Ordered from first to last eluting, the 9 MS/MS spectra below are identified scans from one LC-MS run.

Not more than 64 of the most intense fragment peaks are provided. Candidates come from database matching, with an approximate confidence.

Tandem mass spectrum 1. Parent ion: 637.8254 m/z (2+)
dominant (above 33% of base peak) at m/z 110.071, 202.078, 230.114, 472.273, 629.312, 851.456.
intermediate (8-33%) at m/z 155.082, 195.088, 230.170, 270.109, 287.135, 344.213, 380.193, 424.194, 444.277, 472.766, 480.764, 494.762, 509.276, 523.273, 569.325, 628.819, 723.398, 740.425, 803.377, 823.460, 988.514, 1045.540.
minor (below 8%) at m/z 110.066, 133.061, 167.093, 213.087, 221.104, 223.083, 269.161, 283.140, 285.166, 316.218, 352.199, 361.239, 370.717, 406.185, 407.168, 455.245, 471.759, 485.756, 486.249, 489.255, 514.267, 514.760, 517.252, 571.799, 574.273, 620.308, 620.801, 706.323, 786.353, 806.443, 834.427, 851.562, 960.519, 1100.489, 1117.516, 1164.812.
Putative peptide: (+229.16)-NQPPGQHGPN
Est. probability: 0.99
Peak annotations:
y1 133.061
y2 230.114
y3 287.135
y4 424.194
y7 706.323
y8 803.377
b1 344.213
b2 472.273
b3 569.325
b5 723.398
b6 851.456
b7 988.514
b7++ 494.762
b8 1045.540
b8++ 523.273
b9++ 571.799
y2-NH3 213.087
y3-NH3 270.109
y4-H2O 406.185
y4-NH3 407.168
y8-NH3 786.353
b2-NH3 455.245
b6-NH3 834.427
b7-H2O++ 485.756
b7-NH3++ 486.249
b8-H2O++ 514.267
b8-NH3++ 514.760
a1 316.218
a2 444.277
a6 823.460
a7 960.519
p-H2O++ 628.819
p-NH3++ 629.312
internal PG 155.082
internal HG-CO 167.093
internal HG 195.088
internal PGQ 283.140
internal QPPG 380.193
internal PPGQH 517.252
internal PPGQHG 574.273
imm. H 110.071
cleaved tag 230.170

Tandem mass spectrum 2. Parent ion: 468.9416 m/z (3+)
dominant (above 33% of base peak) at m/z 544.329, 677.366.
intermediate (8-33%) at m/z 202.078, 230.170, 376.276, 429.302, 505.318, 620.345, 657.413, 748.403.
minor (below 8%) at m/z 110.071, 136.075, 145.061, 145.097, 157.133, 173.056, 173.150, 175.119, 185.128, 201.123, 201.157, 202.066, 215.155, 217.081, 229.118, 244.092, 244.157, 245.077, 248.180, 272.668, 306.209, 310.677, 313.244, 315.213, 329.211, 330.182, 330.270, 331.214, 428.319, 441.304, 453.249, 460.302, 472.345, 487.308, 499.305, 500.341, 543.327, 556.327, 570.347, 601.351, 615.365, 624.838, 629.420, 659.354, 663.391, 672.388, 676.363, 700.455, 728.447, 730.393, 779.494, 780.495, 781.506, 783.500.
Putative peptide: K(+229.16)AADGIDEK(+229.16)
Est. probability: 0.90
Peak annotations:
y1 376.276
y2 505.318
y3 620.345
y3++ 310.677
b2 429.302
b2++ 215.155
b3 500.341
b4 615.365
b5 672.388
y2-H2O 487.308
y2-H2O++ 244.157
a1 330.270
a3 472.345
internal ADG 244.092
cleaved tag 230.170

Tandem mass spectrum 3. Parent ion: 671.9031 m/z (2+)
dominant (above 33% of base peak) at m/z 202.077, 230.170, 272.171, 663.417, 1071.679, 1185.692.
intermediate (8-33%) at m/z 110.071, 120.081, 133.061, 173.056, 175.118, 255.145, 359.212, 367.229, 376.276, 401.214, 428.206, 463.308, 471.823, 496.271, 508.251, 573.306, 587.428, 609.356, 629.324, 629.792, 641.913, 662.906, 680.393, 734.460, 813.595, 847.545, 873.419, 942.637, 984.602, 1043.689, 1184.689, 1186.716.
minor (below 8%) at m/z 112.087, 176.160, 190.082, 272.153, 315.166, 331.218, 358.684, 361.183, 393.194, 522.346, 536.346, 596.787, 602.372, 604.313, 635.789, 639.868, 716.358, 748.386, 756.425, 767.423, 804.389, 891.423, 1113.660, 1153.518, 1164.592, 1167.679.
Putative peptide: (+229.16)-EHLASLSK(+229.16)
Est. probability: 0.90
Peak annotations:
y1 376.276
y2 463.308
y4 663.417
y5 734.460
y6 847.545
y7 984.602
b1 359.212
b2 496.271
b3 609.356
b4 680.393
b5 767.423
a1 331.218
p-H2O++ 662.906
imm. H 110.071
cleaved tag 230.170

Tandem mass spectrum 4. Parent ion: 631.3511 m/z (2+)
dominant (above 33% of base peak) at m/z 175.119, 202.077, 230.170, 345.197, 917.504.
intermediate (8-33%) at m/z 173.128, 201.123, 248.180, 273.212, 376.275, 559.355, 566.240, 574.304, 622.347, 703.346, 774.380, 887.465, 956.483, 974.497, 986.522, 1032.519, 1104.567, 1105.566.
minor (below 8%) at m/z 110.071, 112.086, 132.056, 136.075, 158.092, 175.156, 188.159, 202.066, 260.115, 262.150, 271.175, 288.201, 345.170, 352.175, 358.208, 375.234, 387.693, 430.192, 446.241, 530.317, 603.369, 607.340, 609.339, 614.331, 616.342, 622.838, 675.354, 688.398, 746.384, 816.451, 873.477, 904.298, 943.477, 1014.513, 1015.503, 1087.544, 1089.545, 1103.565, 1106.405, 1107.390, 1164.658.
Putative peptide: (+229.16)-N(+0.98)TQEAISIR
Est. probability: 0.99
Peak annotations:
y1 175.119
y2 288.201
y3 375.234
y5 559.355
y6 688.398
y7 816.451
y8 917.504
b1 345.197
b2 446.241
b3 574.304
b4 703.346
b5 774.380
b6 887.465
b7 974.497
y1-NH3 158.092
y2-NH3 271.175
y3-NH3 358.208
b7-H2O 956.483
a4 675.354
a5 746.384
p-H2O++ 622.347
p-NH3++ 622.838
internal IS-CO 173.128
internal IS 201.123
internal TQEA 430.192
imm. R-NH3 112.086
cleaved tag 230.170

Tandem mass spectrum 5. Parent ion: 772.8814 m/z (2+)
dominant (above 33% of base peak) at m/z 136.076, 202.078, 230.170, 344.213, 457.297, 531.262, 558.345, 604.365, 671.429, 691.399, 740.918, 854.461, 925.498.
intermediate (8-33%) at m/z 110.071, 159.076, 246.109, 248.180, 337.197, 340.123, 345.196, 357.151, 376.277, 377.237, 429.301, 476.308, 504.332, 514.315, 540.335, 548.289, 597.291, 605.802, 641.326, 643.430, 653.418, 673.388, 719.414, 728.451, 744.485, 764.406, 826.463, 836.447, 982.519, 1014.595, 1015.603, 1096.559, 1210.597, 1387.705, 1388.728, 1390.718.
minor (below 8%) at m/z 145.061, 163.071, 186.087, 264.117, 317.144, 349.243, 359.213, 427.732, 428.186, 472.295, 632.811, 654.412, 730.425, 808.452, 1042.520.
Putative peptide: (+229.16)-FVQSYAGNNATGS
Est. probability: 0.99
Peak annotations:
y2 163.071
y3 264.117
b1 377.237
b2 476.308
b3 604.365
b4 691.399
b5 854.461
b6 925.498
b7 982.519
b8 1096.559
b9 1210.597
y2-H2O 145.061
y3-H2O 246.109
y4-H2O 317.144
b4-H2O 673.388
b5-H2O 836.447
a1 349.243
a5 826.463
internal AGNN 357.151
imm. Y 136.076
cleaved tag 230.170

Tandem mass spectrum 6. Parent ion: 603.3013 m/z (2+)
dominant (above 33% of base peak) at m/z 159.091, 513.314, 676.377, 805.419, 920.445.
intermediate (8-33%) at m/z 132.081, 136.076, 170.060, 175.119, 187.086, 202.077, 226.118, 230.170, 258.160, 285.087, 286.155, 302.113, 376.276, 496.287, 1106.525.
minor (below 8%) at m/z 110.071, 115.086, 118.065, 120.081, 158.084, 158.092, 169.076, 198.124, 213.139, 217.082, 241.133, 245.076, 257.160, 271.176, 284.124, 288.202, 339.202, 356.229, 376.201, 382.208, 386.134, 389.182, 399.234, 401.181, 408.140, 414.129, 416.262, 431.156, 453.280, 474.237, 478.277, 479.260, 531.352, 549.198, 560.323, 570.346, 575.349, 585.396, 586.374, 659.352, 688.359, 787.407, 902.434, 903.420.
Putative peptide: VWDEYPQLR
Est. probability: 0.99
Peak annotations:
y1 175.119
y2 288.202
y3 416.262
y4 513.314
y4++ 257.160
y5 676.377
y6 805.419
y7 920.445
y8 1106.525
b2 286.155
b3 401.181
y1-NH3 158.092
y2-NH3 271.176
y3-NH3 399.234
y4-NH3 496.287
y5-NH3 659.352
y6-H2O 787.407
y7-H2O 902.434
y7-NH3 903.420
a2 258.160
internal PQ-CO 198.124
internal DE-CO 217.082
internal PQ 226.118
internal DE 245.076
internal WD 302.113
internal PQL 339.202
internal YPQ 389.182
internal DEY 408.140
internal WDE 431.156
imm. Y 136.076
imm. W 159.091

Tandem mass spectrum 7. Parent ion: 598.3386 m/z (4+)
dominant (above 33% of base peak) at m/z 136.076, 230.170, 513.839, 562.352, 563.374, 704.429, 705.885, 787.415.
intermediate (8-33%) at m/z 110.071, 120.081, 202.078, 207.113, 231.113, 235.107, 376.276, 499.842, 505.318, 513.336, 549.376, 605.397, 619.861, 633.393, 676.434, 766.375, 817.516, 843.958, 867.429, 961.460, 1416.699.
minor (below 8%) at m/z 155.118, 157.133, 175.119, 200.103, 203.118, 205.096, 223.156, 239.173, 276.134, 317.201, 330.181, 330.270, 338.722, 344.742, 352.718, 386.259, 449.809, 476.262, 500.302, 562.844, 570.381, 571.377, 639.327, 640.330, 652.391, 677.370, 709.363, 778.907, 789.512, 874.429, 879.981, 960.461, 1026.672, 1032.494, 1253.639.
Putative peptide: K(+229.16)FGAAIYGDDK(+229.16)NFEK(+229.16)
Est. probability: 0.99
Peak annotations:
y1 376.276
y2 505.318
y3 652.391
y6++ 619.861
y7++ 677.370
y8++ 705.885
y9++ 787.415
y10++ 843.958
b3 562.352
b4 633.393
b4++ 317.201
b5 704.429
b5++ 352.718
b6 817.516
y9-NH3++ 778.907
a1 330.270
a4 605.397
a5 676.434
internal GAA 200.103
internal FG 205.096
internal FGA 276.134
imm. F 120.081
imm. Y 136.076
cleaved tag 230.170

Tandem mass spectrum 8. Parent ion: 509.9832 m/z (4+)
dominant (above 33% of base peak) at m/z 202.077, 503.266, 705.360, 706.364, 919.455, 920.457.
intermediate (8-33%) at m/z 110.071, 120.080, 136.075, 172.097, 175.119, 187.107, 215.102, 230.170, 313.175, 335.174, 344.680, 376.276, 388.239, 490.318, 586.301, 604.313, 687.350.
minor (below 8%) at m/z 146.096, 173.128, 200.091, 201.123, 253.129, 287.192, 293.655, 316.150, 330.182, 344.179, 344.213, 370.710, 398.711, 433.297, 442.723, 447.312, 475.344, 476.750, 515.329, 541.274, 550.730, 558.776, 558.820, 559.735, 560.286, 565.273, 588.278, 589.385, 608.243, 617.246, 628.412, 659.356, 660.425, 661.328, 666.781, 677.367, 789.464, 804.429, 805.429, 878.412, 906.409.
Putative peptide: (+229.16)-GTDTTVDVVEGMQFDR, carrying a calcium ion in place of two protons (+37.947 Da) at an undetermined site
Est. probability: 0.90
Peak annotations:
y1 175.119
y4 565.273
y9++ 559.735
y10++ 617.246
y11++ 666.781
b1 287.192
b2 388.239
b3 503.266
b4 604.313
b5 705.360
b6 804.429
b7 919.455
y9-H2O++ 550.730
y10-H2O++ 608.243
b4-H2O 586.301
b5-H2O 687.350
a5 677.367
internal TVD 316.150
imm. F 120.080
cleaved tag 230.170

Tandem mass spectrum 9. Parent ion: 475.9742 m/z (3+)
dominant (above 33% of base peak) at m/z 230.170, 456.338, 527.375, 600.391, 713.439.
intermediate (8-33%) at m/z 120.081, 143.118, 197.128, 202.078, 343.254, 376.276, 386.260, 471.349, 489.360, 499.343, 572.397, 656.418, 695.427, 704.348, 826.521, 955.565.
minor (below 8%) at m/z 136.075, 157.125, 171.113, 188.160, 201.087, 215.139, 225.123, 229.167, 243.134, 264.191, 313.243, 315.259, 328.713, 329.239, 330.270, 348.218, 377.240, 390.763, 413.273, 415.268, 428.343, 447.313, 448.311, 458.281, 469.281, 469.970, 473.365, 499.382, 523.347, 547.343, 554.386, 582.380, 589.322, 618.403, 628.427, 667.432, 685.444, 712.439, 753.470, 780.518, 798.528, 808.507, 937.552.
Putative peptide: (+229.16)-LLAEGIE(-18.01)LK(+229.16)
Est. probability: 0.90
Peak annotations:
y1 376.276
y2 489.360
y3 600.391
b1 343.254
b2 456.338
b3 527.375
b4 656.418
b5 713.439
b6 826.521
b7 937.552
y2-H2O 471.349
y3-H2O 582.380
y5-NH3 753.470
y5-NH3++ 377.240
b5-H2O 695.427
b6-H2O 808.507
a1 315.259
a2 428.343
a3 499.382
a4 628.427
a5 685.444
a6 798.528
p-H2O+++ 469.970
internal GI-CO 143.118
internal GI 171.113
internal IE(-18.01)-CO 197.128
internal AE 201.087
internal IE(-18.01) 225.123
cleaved tag 230.170

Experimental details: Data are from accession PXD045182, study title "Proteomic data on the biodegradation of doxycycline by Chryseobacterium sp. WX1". Sampled organism(s): Chryseobacterium sp. P567. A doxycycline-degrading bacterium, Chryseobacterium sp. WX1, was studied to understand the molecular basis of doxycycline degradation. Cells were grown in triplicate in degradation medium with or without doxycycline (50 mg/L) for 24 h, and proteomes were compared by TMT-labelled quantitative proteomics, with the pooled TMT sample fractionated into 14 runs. Recorded for this sample: strain: WX1; material: cells; time: 24 h; medium: doxycycline degradation medium. Cleavage enzyme: trypsin. Instrument: Orbitrap Exploris 480 (fragmentation by HCD).